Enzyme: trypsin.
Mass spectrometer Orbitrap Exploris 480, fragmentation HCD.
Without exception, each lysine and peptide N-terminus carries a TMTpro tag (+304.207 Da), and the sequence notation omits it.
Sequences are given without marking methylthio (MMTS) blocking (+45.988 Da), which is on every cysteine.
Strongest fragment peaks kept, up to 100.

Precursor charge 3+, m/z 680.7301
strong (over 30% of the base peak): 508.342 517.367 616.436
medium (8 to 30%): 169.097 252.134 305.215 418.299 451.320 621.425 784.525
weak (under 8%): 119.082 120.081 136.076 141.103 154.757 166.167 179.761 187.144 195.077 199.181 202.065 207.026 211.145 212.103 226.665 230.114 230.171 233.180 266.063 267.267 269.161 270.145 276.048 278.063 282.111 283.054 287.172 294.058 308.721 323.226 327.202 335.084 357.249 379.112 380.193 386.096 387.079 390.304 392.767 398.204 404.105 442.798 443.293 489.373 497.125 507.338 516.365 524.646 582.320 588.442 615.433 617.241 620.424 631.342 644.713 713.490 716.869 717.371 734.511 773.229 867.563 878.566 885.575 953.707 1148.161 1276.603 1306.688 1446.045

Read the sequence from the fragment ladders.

Precursor m/z = 680.7301, charge = 3+, neutral mass = 2039.168 Da.

y series, reading in from the C-terminus, initial value water plus a proton (19.018):
y1 451.320: +432.302 = K(+304.21)
y2 508.342: +57.022 = G
y3 621.425: +113.083 = L/I
y4 734.511: +113.086 = L/I
y6 878.566: +144.055 = a gap that may be G + S (this step gives no order)
Gap between the last y ion and the whole peptide (MH+): 1161.61 = a gap of unknown composition

b series (read from the N-terminus; start 1.007, a proton):
b1 418.299: +417.292 = L/I with the terminal +304.21
b2 517.367: +99.068 = V
b3 616.436: +99.069 = V
b4 713.490: +97.054 = P
b5 784.525: +71.035 = A
b6 885.575: +101.050 = T
b(n) 1306.688: +421.113 = a gap of unknown composition

Joining the ladders at b 885.575 and y 878.566: 277.04 = a gap that may be C(+45.99) + Q (this step gives no order)

Putting the steps together: LVVPAT[277.04 Da][144.055 Da]LLGK. This is not a full sequence. L is written for L/I.

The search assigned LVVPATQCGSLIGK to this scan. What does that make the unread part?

QC(mmts) weighs 277.055, for the gap of 277.04.
GS weighs 144.053, for the gap of 144.055.
Total: 2039.177 Da calculated, 2039.168 Da from the precursor.

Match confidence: 99%
Peak assignments: {"141.103": "int(PA-CO)", "169.097": "int(PA)", "207.026": "int(CG)", "212.103": "int(TQ-H2O)", "230.114": "int(TQ)", "252.134": "int(PAT-H2O)", "270.145": "int(PAT)", "276.048": "int(CGS-H2O)", "278.063": "int(QC)", "294.058": "int(CGS)", "305.215": "intact tag", "335.084": "int(QCG)", "379.112": "int(TQC)", "390.304": "a1+", "398.204": "int(PATQ)", "418.299": "b1+", "451.320": "y1+", "489.373": "a2+", "508.342": "y2+", "517.367": "b2+", "588.442": "a3+", "616.436": "b3+", "621.425": "y3+", "713.490": "b4+", "734.511": "y4+", "784.525": "b5+", "867.563": "b6-H2O+", "878.566": "y6+", "885.575": "b6+", "1306.688": "b10+"}